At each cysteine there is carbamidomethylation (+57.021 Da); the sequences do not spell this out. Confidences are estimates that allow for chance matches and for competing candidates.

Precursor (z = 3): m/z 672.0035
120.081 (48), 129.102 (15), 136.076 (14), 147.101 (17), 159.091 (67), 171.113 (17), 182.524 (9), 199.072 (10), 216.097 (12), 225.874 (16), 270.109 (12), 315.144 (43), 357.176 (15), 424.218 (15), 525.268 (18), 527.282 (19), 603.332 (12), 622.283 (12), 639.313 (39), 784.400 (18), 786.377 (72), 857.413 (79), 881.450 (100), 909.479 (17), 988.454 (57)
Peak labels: y3 +NYK (424.218) | y4 +T (525.268) | y5 +N (639.313) | y6 +F (786.377) | y7 +A (857.413) | y8 +M (988.454) | b2 +VA (171.113) | b5 +INE (527.282) | y1-H2O (129.102) | y5-NH3 (622.283) | internal NT (216.097) | internal INE (357.176) | imm. F (120.081) | imm. Y (136.076)
Candidates: {"VAINELAESVMAFNTNYK": 0.90}
PTMs: none
Chemical formula: C89H140N22O29S
Precursor mass error: +0.5 ppm
Matched intensity: 57%
Cleavages seen: 8 of 17
Source protein: mitochondrial processing peptidase (A0A3Q7GGP4)
Position in protein: 406-423
Organism: Solanum lycopersicum
Measured neutral mass: 2012.989 Da
Residues whose order the peaks leave open: V1-A2, I3-E5, L6-V10, N16-K18

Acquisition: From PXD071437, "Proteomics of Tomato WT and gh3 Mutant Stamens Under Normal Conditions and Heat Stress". The sample was sourced from Solanum lycopersicum. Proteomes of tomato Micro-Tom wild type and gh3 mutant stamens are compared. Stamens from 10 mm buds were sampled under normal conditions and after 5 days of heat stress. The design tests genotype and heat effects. Enzyme: trypsin. For these measurements the instrument was Q Exactive.